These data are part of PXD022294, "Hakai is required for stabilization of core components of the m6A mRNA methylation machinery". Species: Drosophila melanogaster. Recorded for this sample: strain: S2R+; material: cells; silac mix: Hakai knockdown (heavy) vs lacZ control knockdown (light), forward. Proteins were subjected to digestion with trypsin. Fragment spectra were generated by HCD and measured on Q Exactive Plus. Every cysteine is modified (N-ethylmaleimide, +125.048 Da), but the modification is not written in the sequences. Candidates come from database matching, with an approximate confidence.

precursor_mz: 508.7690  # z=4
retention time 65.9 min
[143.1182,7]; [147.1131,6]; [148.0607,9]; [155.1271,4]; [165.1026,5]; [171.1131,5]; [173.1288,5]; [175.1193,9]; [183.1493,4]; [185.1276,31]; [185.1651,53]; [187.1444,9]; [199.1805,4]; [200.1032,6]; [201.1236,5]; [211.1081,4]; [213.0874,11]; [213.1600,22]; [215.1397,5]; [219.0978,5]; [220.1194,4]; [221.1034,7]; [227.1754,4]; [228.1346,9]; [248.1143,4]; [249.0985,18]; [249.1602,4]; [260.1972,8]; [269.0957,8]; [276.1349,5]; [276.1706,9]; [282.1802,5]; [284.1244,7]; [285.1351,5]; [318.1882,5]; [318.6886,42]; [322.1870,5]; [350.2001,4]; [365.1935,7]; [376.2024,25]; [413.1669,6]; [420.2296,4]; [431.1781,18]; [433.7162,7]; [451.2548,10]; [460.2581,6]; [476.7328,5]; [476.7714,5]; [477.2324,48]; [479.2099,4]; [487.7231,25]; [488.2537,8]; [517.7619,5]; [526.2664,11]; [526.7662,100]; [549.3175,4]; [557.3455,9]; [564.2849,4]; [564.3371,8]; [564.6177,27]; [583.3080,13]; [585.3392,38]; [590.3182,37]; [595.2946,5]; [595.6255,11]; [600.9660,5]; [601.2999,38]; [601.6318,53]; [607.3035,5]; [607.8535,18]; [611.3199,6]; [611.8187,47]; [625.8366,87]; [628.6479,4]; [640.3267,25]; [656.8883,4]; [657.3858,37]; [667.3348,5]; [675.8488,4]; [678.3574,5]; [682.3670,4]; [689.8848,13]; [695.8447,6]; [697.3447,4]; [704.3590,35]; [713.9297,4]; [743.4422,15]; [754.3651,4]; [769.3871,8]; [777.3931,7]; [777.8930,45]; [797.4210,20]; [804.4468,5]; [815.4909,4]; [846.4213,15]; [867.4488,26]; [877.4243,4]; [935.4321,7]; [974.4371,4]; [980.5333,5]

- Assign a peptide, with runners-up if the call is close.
  IVQHFGQGIVSDDGR[Label:13C(6)15N(4)]IDR[Label:13C(6)15N(4)], 99%

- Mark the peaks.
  [(185.13, "y1"), (318.69, "y5^2"), (376.20, "y6^2"), (433.72, "y7^2"), (477.23, "y8^2"), (526.77, "y9^2"), (583.31, "y10^2"), (611.82, "y11^2"), (675.85, "y12^2"), (704.36, "y13^2"), (777.89, "y14^2"), (846.42, "y15^2"), (564.62, "y15^3"), (607.30, "y16^3"), (640.33, "y17^3"), (213.16, "b2"), (682.37, "b6"), (867.45, "b8"), (980.53, "b9"), (517.76, "y9-H2O^2"), (667.33, "y12-NH3^2"), (695.84, "y13-NH3^2"), (769.39, "y14-NH3^2"), (185.17, "a2"), (143.12, "int(GI-CO)"), (171.11, "int(GI)"), (228.13, "int(VQ)"), (285.14, "int(HF)"), (365.19, "int(VQH)")]

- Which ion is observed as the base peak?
  The peak at m/z 526.7662 comes from y9^2, that is, the last 9 residues (VSDDGRIDR), charge 2+.